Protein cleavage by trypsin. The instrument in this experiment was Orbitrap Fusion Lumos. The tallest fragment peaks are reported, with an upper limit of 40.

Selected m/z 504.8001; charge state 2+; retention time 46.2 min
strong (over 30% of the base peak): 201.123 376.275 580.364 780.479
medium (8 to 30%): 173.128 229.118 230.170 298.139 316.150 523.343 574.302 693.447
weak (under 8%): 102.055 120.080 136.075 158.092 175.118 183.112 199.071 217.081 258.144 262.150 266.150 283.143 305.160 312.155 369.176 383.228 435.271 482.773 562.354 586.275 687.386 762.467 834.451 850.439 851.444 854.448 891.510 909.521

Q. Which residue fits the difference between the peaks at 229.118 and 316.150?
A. Delta = 87.032; match: serine (S) (residue mass 87.032).

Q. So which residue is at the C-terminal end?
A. Residue: lysine (K).

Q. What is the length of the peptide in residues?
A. It has 7 residues.

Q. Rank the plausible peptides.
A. VESLGFK(tmt)
Confidence: almost certain

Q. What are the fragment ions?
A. 102.055 is imm(E), 120.080 is imm(F), 199.071 is int. ES-H2O, 201.123 is a2, 217.081 is int. ES, 229.118 is b2, 230.170 is intact tag, 258.144 is int. SLG, 298.139 is b3-H2O, 316.150 is b3, 376.275 is y1, 523.343 is y2, 562.354 is y3-H2O, 580.364 is y3, 693.447 is y4, 762.467 is y5-H2O, 780.479 is y5, 891.510 is y6-H2O, 909.521 is y6

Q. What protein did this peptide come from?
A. FMN hydroxy acid dehydrogenase domain-containing protein (HAO2, A0ABI8A0E3), residues 145 to 151.

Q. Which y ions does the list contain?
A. y1, y2, y3, y4, y5 and y6.

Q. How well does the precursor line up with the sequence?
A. Theoretical m/z = 504.8000, thus error = +0.2 ppm.